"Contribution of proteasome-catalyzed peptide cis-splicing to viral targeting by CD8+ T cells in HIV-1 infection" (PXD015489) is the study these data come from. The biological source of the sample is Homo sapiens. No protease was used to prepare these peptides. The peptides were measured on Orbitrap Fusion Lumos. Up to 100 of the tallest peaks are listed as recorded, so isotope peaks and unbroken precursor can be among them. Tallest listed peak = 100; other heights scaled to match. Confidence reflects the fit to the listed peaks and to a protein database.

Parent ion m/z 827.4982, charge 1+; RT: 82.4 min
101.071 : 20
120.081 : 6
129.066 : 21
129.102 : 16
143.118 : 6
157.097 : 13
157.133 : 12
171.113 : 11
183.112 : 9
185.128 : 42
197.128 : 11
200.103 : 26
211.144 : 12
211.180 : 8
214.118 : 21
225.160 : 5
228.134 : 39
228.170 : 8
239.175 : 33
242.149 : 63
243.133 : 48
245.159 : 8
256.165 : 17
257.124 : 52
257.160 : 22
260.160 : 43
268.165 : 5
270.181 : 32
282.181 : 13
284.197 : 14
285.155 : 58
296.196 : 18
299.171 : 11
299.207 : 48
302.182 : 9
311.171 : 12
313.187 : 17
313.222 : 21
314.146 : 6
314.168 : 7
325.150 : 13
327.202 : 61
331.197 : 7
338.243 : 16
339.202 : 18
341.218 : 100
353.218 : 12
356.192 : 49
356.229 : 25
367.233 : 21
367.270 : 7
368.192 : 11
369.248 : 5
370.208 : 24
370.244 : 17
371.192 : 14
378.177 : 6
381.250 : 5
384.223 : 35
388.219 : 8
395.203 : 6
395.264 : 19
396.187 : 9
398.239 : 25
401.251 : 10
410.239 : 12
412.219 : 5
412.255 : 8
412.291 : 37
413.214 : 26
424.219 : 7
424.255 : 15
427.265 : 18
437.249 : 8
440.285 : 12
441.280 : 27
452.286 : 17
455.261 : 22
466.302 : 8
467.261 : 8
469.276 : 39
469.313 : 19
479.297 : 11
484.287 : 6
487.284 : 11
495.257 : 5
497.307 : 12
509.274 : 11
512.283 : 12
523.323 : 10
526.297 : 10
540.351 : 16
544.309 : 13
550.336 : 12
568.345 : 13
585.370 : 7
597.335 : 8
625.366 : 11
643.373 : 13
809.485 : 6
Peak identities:
mz,ion
101.07,Imm-Q
157.13,a2
185.13,b2
242.15,y2-H2O
260.16,y2
284.20,b3
313.19,y3-H2O
313.22,a4
331.20,y3
341.22,b4
370.21,y4-H2O
371.19,y4-NH3
388.22,y4
412.29,a5
440.29,b5
469.31,a6
479.30,b6-H2O
487.28,y5
497.31,b6
540.35,a7
544.31,y6
550.34,b7-H2O
568.35,b7
643.37,y7
809.49,precursor-H2O
Candidate peptides:
#1 IAVGVGAQL: 0.99
Modifications: none | Formula: C37H66N10O11 | Error: -0.4 ppm | Matched intensity: 30% | Protein match: CD63 antigen (CD63, P08962) | Protein positions: 29-37 | Protein's organism: Homo sapiens